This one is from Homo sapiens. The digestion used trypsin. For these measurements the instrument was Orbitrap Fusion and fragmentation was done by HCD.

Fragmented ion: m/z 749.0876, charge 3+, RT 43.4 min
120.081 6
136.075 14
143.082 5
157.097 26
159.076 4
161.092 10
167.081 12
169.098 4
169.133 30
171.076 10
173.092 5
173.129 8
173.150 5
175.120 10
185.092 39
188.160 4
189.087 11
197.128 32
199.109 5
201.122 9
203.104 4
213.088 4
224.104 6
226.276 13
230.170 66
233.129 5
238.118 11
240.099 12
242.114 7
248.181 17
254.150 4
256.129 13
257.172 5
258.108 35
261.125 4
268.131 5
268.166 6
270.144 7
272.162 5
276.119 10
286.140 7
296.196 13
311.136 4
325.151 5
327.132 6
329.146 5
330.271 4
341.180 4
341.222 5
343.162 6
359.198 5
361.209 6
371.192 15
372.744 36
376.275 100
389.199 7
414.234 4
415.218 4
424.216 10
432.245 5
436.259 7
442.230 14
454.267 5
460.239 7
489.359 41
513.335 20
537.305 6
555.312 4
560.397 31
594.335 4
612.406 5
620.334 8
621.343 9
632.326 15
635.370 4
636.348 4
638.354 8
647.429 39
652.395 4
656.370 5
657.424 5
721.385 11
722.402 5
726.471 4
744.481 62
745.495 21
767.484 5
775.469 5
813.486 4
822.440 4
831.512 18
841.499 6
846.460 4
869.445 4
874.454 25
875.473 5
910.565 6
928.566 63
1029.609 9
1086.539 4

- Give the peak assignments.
  376.275 is y1 +K(+229.16), 489.359 is y2 +I, 560.397 is y3 +A, 647.429 is y4 +S, 744.481 is y5 +P, 372.744 is y5(2+), 831.512 is y6 +S, 928.566 is y7 +P, 1029.609 is y8 +T, 189.087 is b2 +TS, 276.119 is b3 +S, 389.199 is b4 +L, 460.239 is b5 +A, 726.471 is y5-H2O, 171.076 is b2-H2O, 258.108 is b3-H2O, 371.192 is b4-H2O, 442.230 is b5-H2O, 638.354 is b7-H2O, 161.092 is a2, 361.209 is a4, 432.245 is a5, 157.097 is VG internal, 159.076 is GT internal, 167.081 is PS-H2O internal, 169.098 is AP internal, 169.133 is PV-CO internal, 173.129 is SL-CO internal, 185.092 is PS internal, 197.128 is PV internal, 199.109 is TP internal, 201.122 is SL internal, 203.104 is TT internal, 238.118 is PSA-H2O internal, 254.150 is SLA-H2O internal, 256.129 is PSA internal, 268.166 is APV internal, 272.162 is SLA internal, 286.140 is TPS internal, 296.196 is PVV internal, 343.162 is SPSA internal, 454.267 is PVVGT internal, 555.312 is PVVGTT internal, 230.170 is intact tag

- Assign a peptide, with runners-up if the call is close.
  TSSLAPVVGTTTTTPSPSAIK(+229.16) [99%]

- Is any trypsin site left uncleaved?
  Count: 0.

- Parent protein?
  Proline-rich protein PRCC (PRCC, Q92733), residues 226 to 246.